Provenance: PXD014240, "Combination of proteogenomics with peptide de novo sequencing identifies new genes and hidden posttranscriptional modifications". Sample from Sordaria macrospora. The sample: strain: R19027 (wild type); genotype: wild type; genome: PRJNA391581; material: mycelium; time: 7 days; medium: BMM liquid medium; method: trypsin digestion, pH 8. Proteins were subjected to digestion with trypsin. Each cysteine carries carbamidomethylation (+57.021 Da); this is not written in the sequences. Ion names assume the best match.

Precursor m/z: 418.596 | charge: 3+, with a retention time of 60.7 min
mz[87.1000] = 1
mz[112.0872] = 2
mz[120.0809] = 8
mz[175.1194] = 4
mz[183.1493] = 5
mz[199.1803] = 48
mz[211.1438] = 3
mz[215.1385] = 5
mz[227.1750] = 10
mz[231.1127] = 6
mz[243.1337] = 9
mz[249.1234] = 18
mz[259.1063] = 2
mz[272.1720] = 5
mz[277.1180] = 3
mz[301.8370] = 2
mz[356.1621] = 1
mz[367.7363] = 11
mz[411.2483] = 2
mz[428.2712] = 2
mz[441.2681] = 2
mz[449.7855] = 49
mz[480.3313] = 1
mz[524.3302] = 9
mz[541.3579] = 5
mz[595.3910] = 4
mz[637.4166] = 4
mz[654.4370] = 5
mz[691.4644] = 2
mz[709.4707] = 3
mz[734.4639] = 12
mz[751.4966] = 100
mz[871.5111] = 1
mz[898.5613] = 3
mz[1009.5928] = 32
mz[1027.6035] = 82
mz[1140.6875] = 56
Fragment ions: y1 +R 175.1194, y2 +P 272.1720, y3 +R 428.2712, y4 +I 541.3579, y5 +I 654.4370, y6 +P 751.4966, y7 +F 898.5613, y7++ 449.7855, y8 +E 1027.6035, y9 +L 1140.6875, b2 +LL 227.1750, y3-NH3 411.2483, y4-NH3 524.3302, y5-NH3 637.4166, y6-NH3 734.4639, y6-NH3++ 367.7363, y7-NH3++ 441.2681, y8-H2O 1009.5928, a2 199.1803, int PI-CO 183.1493, int PI 211.1438, int LE-CO 215.1385, int LE 243.1337, int EF-CO 249.1234, int EF-H2O 259.1063, int EF 277.1180, int PIIR 480.3313, Imm-R-NH3 112.0872, Imm-F 120.0809
Top candidate: LLEFPIIRPR
Certainty: near certain
Mods: none
Chemical formula: C60H100N16O13
Theoretical neutral mass: 1252.7656 Da
Share of listed intensity explained: 96%
Backbone bonds with an ion: 9 of 9
Source protein: Uncharacterized protein (SMACR_04784, A0A8S9A434)
Residues: 429-438
Precursor neutral mass: 1252.766 Da
Order not fixed by the main ion series: none